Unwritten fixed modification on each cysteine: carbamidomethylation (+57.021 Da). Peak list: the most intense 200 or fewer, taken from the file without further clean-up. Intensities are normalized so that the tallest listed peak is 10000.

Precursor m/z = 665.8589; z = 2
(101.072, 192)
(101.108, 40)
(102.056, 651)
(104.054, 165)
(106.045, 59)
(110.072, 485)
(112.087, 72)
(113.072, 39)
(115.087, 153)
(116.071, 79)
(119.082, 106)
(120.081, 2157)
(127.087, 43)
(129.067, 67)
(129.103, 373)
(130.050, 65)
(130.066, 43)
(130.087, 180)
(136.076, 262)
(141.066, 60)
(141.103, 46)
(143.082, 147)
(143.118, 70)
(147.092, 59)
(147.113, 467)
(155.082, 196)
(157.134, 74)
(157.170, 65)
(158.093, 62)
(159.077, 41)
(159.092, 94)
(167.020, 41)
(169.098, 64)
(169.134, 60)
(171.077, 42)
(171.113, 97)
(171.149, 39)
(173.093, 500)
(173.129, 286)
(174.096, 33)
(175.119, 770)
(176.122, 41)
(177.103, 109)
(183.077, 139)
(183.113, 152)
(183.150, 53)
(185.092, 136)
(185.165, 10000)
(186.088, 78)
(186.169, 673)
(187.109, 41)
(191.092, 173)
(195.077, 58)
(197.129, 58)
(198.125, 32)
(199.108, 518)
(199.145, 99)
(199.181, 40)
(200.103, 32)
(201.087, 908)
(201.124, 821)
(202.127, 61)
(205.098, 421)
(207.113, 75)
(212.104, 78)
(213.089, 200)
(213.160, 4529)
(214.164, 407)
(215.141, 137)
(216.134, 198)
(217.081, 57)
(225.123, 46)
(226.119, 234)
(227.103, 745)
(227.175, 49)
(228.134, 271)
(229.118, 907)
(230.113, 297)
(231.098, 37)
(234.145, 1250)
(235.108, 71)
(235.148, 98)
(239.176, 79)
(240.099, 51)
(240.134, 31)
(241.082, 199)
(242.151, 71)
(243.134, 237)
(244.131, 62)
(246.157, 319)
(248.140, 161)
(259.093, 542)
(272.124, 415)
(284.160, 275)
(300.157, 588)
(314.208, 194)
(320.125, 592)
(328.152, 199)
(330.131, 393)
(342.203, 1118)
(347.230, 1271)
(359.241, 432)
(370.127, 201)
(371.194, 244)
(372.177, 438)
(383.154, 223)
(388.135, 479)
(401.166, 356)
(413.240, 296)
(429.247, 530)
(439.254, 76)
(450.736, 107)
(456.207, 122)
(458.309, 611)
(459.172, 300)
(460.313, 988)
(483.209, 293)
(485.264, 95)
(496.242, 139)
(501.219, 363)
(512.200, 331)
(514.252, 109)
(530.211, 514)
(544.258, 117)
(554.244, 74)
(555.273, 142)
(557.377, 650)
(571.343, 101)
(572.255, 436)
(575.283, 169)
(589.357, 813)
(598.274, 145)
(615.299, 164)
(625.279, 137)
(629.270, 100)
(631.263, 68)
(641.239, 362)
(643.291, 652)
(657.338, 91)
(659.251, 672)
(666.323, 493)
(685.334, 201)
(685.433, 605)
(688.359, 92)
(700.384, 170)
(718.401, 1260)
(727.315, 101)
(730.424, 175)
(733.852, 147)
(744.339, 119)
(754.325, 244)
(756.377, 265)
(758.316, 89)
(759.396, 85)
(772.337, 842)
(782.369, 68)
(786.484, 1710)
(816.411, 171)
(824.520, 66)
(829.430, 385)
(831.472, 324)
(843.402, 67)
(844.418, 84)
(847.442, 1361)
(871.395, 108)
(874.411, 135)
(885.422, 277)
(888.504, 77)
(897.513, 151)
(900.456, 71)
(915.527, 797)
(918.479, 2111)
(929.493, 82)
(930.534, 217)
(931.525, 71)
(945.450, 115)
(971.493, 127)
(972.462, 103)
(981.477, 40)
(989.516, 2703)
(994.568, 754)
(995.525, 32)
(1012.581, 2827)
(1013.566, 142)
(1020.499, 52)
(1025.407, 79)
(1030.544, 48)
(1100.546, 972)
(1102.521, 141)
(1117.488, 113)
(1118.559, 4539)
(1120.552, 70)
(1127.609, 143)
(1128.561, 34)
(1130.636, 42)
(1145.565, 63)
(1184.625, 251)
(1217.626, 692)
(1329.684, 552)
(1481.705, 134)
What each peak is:
101.108	imm(K)
102.056	imm(E)
115.087	AA-CO internal
129.103	y1-H2O
130.087	y1-NH3
143.082	AA internal
147.113	y1
173.093	EA-CO internal
173.129	LS-CO internal
174.096	EA-CO internal iso1
183.077	EA-H2O internal
183.113	LS-H2O internal
185.165	a2
186.169	a2 iso1
199.181	LL-CO internal
201.087	EA internal
201.124	LS internal
202.127	LS internal iso1
213.160	b2
214.164	b2 iso1
215.141	EL-CO internal
216.134	y2-H2O
225.123	EL-H2O internal
227.175	LL internal
229.118	VE internal
231.098	EE-CO internal
234.145	y2
235.148	y2 iso1
241.082	EE-H2O internal
243.134	EL internal
259.093	EE internal
272.124	EAA internal
300.157	VEA internal
314.208	a3
330.131	AEE internal
342.203	b3
347.230	y3
370.127	EEE-H2O internal
371.194	VEAA internal
372.177	EEL internal
388.135	EEE internal
401.166	EAAE internal
413.240	b4
450.736	y8-H2O++
459.172	AEEE internal
460.313	y4
485.264	EELL internal
501.219	EEEL internal
571.343	y5-H2O
589.357	y5
700.384	y6-H2O
718.401	y6
829.430	y7-H2O
847.442	y7
918.479	y8
989.516	y9
1100.546	y10-H2O
1118.559	y10
1217.626	y11
Call: IVEAAEEELLSK
Confidence: 99%
Modified residues: none; Formula: C58H99N13O22; Calculated mass: 1329.7028 Da; Source protein: Pyruvate kinase (pyk1, A0ABY3YYB1); Residues: 328-339; Stretches of unproven order: none

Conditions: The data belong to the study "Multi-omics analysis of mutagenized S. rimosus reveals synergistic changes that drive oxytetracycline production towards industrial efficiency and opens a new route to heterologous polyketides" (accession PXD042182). The sample was obtained from Streptomyces rimosus subsp. rimosus. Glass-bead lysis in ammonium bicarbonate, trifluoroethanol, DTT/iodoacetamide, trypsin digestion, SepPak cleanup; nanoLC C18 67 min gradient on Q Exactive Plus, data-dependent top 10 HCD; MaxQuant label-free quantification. Enzyme used for proteolysis: trypsin. Fragments with a clear isotope pattern were recalculated as singly charged ions.